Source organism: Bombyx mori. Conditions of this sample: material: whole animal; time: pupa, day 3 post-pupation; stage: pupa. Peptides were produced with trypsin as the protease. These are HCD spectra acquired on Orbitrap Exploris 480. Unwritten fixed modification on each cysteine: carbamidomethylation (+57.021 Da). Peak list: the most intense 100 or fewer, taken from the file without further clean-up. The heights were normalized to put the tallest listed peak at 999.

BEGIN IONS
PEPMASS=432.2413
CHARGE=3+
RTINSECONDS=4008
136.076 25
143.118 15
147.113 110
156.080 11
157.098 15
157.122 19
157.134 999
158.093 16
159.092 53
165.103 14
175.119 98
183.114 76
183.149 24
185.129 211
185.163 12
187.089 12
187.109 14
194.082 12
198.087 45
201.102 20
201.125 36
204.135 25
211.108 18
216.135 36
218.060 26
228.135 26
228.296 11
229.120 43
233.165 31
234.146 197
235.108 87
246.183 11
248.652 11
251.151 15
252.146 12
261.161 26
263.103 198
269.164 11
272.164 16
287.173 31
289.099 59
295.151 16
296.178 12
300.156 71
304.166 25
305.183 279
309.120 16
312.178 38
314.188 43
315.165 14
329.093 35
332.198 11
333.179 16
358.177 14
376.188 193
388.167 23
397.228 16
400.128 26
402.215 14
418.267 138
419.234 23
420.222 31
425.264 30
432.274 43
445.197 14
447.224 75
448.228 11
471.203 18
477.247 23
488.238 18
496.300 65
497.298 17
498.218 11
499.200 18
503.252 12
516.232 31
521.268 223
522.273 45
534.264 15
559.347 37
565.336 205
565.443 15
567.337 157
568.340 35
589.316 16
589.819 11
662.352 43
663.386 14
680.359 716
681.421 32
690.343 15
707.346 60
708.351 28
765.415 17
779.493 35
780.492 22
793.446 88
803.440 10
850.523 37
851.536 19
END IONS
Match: VQGCAVLAALHR - 0.90
Molecular formula: C55H95N19O15S
Calculated mass: 1293.6976 Da
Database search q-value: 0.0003
Protein: Serpin domain-containing protein (692573, A0A8R2R4K6)
Organism: Bombyx mori
Measured neutral mass: 1293.702 Da
Fragment matches: 175.119 (y(1)) | 312.178 (y(2)) | 425.264 (y(3)) | 496.300 (y(4)) | 248.652 (y(4)++) | 567.337 (y(5)) | 779.493 (y(7)) | 850.523 (y(8)) | 228.135 (b(2)) | 516.232 (b(5)) | 158.093 (y(1)-NH3) | 295.151 (y(2)-NH3) | 663.386 (y(6)-NH3) | 332.198 (y(6)-NH3++) | 211.108 (b(2)-NH3) | 498.218 (b(5)-H2O) | 499.200 (b(5)-NH3) | 568.340 (y(5) isotope) | 780.492 (y(7) isotope)
Probable co-eluting peptide: ALDFIASK (2+, m/z 432.75): 147.113 (y(1)) | 185.129 (b(2)) | 234.146 (y(2)) | 300.156 (b(3)) | 305.183 (y(3)) | 418.267 (y(4)) | 447.224 (b(4)) | 565.336 (y(5)) | 680.359 (y(6)) | 793.446 (y(7))